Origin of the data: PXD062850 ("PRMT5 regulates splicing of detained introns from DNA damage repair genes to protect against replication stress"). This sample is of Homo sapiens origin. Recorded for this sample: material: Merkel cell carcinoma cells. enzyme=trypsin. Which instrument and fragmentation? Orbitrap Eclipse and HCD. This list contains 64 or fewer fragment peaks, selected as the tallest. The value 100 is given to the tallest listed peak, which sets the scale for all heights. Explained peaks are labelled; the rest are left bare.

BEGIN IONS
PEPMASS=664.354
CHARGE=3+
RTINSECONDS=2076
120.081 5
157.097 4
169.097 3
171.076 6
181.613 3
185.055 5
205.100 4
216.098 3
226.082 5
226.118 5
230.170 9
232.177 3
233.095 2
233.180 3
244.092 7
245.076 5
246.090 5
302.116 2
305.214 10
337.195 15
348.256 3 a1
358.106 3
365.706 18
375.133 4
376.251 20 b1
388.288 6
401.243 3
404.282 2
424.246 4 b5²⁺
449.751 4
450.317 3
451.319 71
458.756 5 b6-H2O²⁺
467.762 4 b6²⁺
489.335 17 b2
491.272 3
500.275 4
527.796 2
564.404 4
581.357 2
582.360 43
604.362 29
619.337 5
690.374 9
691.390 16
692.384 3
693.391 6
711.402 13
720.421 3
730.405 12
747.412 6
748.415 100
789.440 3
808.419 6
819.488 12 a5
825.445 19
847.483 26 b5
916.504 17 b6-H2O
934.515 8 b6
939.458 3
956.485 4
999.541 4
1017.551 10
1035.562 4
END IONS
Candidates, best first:
- [+304.2071]-ALRSDSYVELSQYR | 75%